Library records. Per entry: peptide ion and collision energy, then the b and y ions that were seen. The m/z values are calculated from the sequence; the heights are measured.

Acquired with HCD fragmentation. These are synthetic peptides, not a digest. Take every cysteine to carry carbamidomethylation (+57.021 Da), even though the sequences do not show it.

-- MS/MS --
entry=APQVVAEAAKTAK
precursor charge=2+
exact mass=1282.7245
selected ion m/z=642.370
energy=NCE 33
mass;Int.;annotation
147.1128;0.111;y1
169.0972;0.183;b2
218.1499;0.095;y2
297.1557;0.327;b3
319.1976;0.159;y3
395.2269;0.019;y8^2
396.2242;0.484;b4
444.7611;0.013;y9^2
447.2926;0.135;y4
494.2953;0.018;y10^2
495.2926;0.233;b5
518.3297;0.114;y5
558.3246;0.068;y11^2
566.3297;0.065;b6
589.3668;0.229;y6
606.8510;0.587;y12^2
695.3723;0.045;b7
718.4094;0.286;y7
766.4094;0.046;b8
789.4465;0.803;y8
837.4465;0.033;b9
888.5149;1.000;y9
987.5833;0.584;y10
1066.5891;0.017;b11
1115.6418;0.240;y11

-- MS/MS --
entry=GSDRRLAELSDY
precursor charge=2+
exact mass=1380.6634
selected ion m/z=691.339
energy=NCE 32
mass;Int.;annotation
145.0608;0.006;b2
182.0812;0.138;y1
297.1081;0.092;y2
343.1906;0.008;b6^2
378.7092;0.028;b7^2
384.1401;0.033;y3
416.1888;0.017;b4
443.2305;0.195;b8^2
497.2242;0.013;y4
499.7725;0.051;b9^2
543.2885;0.069;b10^2
561.7988;0.398;y9^2
572.2899;0.023;b5
600.8020;1.000;b11^2
619.3122;0.022;y10^2
662.8282;0.004;y11^2
685.3740;0.006;b6
885.4537;0.003;b8
966.4891;0.013;y8

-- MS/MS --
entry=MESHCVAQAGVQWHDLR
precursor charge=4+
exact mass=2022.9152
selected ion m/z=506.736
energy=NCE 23
mass;Int.;annotation
175.1190;0.046;y1
261.0904;0.094;b2
288.2030;0.285;y2
323.1096;0.064;b5^2
372.6438;0.178;b6^2
427.7170;0.068;y6^2
472.1917;0.094;b8^2
505.7620;0.528;y8^2
540.2889;0.081;y4
541.2805;1.000;y9^2
559.6073;0.065;y14^3
588.6180;0.364;y15^3
605.3098;0.495;y10^2
631.6322;0.736;y16^3
640.8284;0.485;y11^2
726.3682;0.150;y5
744.2803;0.153;b6
770.3779;0.082;y13^2
815.3174;0.277;b7
854.4268;0.064;y6

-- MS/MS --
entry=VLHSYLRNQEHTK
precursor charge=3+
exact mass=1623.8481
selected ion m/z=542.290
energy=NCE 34
mass;Int.;annotation
147.1128;0.142;y1
213.1598;0.078;b2
248.1605;0.178;y2
350.2187;0.214;b3
594.8096;0.083;y9^2
620.8253;0.108;b10^2
638.3256;0.870;y10^2
689.3547;0.174;b11^2
706.8551;1.000;y11^2
763.3972;0.158;y12^2

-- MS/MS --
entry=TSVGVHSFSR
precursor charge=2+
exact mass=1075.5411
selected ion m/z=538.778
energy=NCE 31
mass;Int.;annotation
175.1190;0.053;y1
189.0870;0.253;b2
262.1510;0.047;y2
288.1554;0.011;b3
317.1588;0.305;y5^2
345.1768;0.180;b4
366.6930;0.071;y6^2
395.2037;0.430;y7^2
409.2194;0.102;y3
444.2453;0.046;b5
444.7379;0.577;y8^2
488.2540;0.325;y9^2
496.2514;0.451;y4
581.3042;0.065;b6
633.3104;0.827;y5
668.3362;0.016;b7
732.3787;0.181;y6
789.4002;1.000;y7
888.4686;0.295;y8
902.4366;0.009;b9
975.5007;0.052;y9

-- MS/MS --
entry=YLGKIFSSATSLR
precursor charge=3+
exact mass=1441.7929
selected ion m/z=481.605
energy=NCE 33
mass;Int.;annotation
175.1190;0.142;y1
238.6450;0.033;y4^2
277.1547;0.144;b2
288.2030;0.059;y2
334.1761;0.014;b3
375.2350;0.282;y3
462.2711;0.026;b4
476.2827;0.607;y4
491.2718;0.008;y9^2
547.3198;0.344;y5
555.3193;0.038;y10^2
575.3552;0.057;b5
583.8300;0.190;y11^2
634.3519;0.381;y6
640.3721;0.086;y12^2
721.3839;0.587;y7
809.4556;0.010;b7
868.4523;1.000;y8
896.4876;0.011;b8
981.5364;0.522;y9

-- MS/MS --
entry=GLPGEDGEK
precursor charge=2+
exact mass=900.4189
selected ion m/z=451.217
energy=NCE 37
mass;Int.;annotation
147.1128;0.295;y1
171.1128;0.126;b2
276.1554;0.045;y2
333.1768;0.415;y3
366.1639;0.624;y7^2
448.2038;0.245;y4
577.2464;0.142;y5
634.2679;1.000;y6
731.3206;0.399;y7

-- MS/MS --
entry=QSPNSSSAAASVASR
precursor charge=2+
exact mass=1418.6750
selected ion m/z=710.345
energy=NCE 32
mass;Int.;annotation
175.1190;0.055;y1
216.0979;0.172;b2
262.1510;0.077;y2
333.1881;0.133;y3
432.2565;0.080;y4
519.2885;0.196;y5
590.3256;0.326;y6
602.7994;1.000;y13^2
646.3155;0.099;y14^2
661.3628;0.424;y7
732.3999;0.361;y8
819.4319;0.554;y9
906.4639;0.434;y10
993.4960;0.412;y11
1107.5389;0.208;y12
1204.5917;0.653;y13
1291.6237;0.020;y14

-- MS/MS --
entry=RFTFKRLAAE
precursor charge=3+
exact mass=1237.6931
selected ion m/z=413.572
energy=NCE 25
mass;Int.;annotation
148.0604;0.432;y1
219.0975;0.102;y2
304.1768;0.021;b2
344.2110;0.020;y6^2
405.2245;0.113;b3
417.7452;0.015;y7^2
418.7481;0.096;b6^2
468.2691;0.011;y8^2
475.2902;0.064;b7^2
510.8087;0.375;b8^2
541.8033;0.007;y9^2
546.3273;1.000;b9^2
552.2929;0.050;b4
559.3198;0.064;y5
687.4148;0.046;y6
834.4832;0.007;y7
935.5309;0.007;y8

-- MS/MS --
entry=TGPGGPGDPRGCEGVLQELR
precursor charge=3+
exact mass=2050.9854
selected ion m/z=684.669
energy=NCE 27
mass;Int.;annotation
159.0764;0.028;b2
288.2030;0.036;y2
313.1506;0.037;b4
370.1721;0.045;b5
639.2733;0.125;b8
658.3882;0.018;y5
707.3670;1.000;y12^2
764.8805;0.017;y13^2
793.3912;0.017;y14^2
841.9176;0.302;y15^2
870.4283;0.154;y16^2
898.9390;0.141;y17^2
947.4655;0.049;y18^2
975.9761;0.012;y19^2

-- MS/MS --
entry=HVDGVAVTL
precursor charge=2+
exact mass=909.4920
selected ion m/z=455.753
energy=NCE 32
mass;Int.;annotation
132.1019;0.356;y1
233.1496;0.581;y2
237.1346;0.249;b2
290.1479;0.035;b6^2
352.1616;0.046;b3
390.2060;0.041;b8^2
409.1830;0.097;b4
508.2514;0.352;b5
579.2885;1.000;b6
678.3569;0.283;b7

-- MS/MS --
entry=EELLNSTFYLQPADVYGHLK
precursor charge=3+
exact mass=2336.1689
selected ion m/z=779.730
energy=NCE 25
mass;Int.;annotation
147.1128;0.058;y1
259.0925;0.298;b2
260.1969;0.022;y2
372.1765;0.193;b3
454.2773;0.058;y4
485.2606;0.061;b4
500.2665;0.497;y9^2
564.2958;0.037;y10^2
599.3035;0.039;b5
617.3406;0.066;y5
620.8379;0.021;y11^2
686.3356;0.025;b6
702.3695;0.093;y12^2
775.9037;0.073;y13^2
787.3832;0.030;b7
826.4276;0.033;y14^2
831.4359;0.096;y7
869.9436;0.160;y15^2
902.4730;0.037;y8
926.9650;0.290;y16^2
934.4517;0.085;b8
983.5071;0.205;y17^2
999.5258;1.000;y9
1039.4969;0.066;b18^2
1040.0491;0.111;y18^2
1097.5150;0.065;b9
1127.5844;0.104;y10
1240.6685;0.061;y11

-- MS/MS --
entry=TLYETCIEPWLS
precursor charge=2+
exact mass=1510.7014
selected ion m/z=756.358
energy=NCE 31
mass;Int.;annotation
215.1390;0.908;b2
219.1339;0.771;y2
378.2024;0.179;b3
405.2133;0.112;y3
502.2660;1.000;y4
507.2449;0.309;b4
608.2926;0.145;b5
631.3086;0.093;y5
768.3232;0.402;b6
881.4073;0.350;b7
1010.4500;0.679;b8
1107.5027;0.272;b9
1293.5820;0.219;b10

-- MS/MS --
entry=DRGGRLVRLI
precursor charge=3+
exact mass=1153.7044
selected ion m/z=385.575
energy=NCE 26
mass;Int.;annotation
132.1019;0.209;y1
245.1860;0.095;y2
250.6814;0.026;y4^2
271.6433;0.585;b5^2
307.2234;0.069;y5^2
329.1568;0.012;b3
377.7196;0.164;b7^2
386.1783;0.263;b4
401.2871;0.266;y3
413.7847;0.049;y7^2
442.2954;1.000;y8^2
455.7701;0.094;b8^2
500.3555;0.400;y4
613.4396;0.312;y5